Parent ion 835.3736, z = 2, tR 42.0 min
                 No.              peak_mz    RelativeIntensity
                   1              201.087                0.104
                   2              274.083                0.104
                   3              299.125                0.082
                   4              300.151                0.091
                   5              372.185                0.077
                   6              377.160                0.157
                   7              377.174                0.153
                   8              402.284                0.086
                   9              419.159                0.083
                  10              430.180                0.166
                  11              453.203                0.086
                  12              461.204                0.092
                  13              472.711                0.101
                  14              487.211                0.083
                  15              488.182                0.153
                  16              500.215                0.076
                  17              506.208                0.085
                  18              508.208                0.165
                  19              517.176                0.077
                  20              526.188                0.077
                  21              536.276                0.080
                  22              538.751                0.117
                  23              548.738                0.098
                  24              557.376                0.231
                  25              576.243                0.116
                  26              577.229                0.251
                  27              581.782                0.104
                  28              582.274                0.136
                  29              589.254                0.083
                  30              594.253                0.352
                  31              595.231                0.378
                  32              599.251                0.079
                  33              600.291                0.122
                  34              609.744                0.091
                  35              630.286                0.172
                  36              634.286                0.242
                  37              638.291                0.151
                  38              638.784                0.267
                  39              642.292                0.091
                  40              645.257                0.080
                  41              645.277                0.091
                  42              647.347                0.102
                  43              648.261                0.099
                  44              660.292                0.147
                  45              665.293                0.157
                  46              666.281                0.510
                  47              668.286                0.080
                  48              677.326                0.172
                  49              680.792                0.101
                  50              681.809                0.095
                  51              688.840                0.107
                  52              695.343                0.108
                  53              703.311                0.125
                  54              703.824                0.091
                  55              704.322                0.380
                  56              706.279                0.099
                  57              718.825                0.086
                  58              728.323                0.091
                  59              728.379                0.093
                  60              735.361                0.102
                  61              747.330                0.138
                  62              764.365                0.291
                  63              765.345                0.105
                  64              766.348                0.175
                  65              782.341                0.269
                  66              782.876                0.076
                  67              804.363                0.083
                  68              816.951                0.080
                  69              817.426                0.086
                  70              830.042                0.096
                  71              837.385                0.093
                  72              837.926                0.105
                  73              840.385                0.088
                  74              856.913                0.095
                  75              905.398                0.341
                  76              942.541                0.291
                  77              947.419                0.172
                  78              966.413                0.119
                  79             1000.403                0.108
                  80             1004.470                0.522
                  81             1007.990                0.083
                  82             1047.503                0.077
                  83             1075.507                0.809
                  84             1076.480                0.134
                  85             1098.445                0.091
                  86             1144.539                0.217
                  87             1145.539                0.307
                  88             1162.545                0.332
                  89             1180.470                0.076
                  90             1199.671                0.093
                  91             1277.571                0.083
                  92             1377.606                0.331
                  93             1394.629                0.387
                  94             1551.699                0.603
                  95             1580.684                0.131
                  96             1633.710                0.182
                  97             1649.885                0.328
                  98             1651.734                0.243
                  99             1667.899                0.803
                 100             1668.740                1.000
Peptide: KQDDFAAEVASMTGQ[Deamidated]A
Confidence: 0.98
Elemental formula: C69H108N18O28S; Monoisotopic mass: 1668.7301 Da; Bond coverage: 10 of 15; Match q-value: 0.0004; Protein: Elongation factor Ts (tsf, B8GWS2); Observed mass: 1668.733 Da; Residues whose order the peaks leave open: K1-D3, A6-E8, G14-Q15
Fragment ions:
  1075.507 b10
  1004.470 b9
  666.281 y7
  1394.629 b13
  595.231 y6
  905.398 b8
  1162.545 b11
  1377.606 b13-NH3
  1145.539 b11-H2O M+1
  782.341 b15-NH3++
  638.784 b12-NH3++
  577.229 y6-H2O
  634.286 b5
  1144.539 b11-H2O
  947.419 y10-H2O
  508.208 y5
  377.160 y4
  638.291 b12-H2O++
  747.330 y8-H2O
  1580.684 b15
  765.345 y8
  201.087 y2-H2O
  581.782 b11++
  648.261 y7-H2O
  453.203 b8++
  419.159 int. MTGQ[Deamidated]
  487.211 b4
  372.185 b3

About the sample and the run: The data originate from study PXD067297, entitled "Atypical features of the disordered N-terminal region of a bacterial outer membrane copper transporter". Sample species: Caulobacter vibrioides NA1000. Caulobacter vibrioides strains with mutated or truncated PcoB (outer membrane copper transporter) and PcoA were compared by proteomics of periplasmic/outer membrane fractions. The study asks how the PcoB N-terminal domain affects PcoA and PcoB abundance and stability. Digestion: trypsin. Source instrument: timsTOF Pro.